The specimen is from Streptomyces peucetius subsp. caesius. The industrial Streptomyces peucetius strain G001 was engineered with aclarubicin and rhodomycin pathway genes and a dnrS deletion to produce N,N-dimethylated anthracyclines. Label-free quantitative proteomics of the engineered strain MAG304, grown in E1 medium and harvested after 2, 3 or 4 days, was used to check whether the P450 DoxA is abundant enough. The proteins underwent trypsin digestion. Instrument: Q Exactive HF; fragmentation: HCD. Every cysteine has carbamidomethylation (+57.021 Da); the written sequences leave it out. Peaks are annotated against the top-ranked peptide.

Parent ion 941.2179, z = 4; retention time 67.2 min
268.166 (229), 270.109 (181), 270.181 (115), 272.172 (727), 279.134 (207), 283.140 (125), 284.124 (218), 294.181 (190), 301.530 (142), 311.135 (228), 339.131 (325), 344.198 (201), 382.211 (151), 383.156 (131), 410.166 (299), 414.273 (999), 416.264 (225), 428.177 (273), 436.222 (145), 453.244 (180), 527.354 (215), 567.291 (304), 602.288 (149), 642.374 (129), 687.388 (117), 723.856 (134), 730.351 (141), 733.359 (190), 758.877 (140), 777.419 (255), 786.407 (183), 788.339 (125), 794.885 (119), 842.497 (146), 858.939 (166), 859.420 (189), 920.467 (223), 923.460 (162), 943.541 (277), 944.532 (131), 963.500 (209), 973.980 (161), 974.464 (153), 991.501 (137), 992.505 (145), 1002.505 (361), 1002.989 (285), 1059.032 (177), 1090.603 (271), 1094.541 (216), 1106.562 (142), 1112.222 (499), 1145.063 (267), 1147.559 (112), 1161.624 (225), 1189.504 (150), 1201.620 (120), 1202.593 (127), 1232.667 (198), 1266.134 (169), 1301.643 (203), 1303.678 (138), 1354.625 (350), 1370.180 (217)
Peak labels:
y4: 416.264
y6: 687.388
y6++: 344.198
y14++: 758.877
y16++: 858.939
y17++: 923.460
y18++: 973.980
y19++: 1002.505
y20++: 1059.032
y21++: 1094.541
y22++: 1145.063
y23++: 1201.620
y24++: 1266.134
y25++: 1301.643
y26++: 1370.180
y32+++: 1112.222
b5: 428.177
b4-H2O: 339.131
b5-H2O: 410.166
internal GPD: 270.109
internal PDA: 284.124
What it could be:
* SGPDAPGAQELHAELTALGTEVTIAACDIADRDAVAR (prob. 90%)
PTMs: only the fixed ones; Elemental formula: C157H257N47O58S; Theoretical neutral mass: 3760.8326 Da; Explained intensity: 34%; Order taken from the database: S1-A5, P6-L11, V22-T23, I24-D31, R32-D33, A34-R37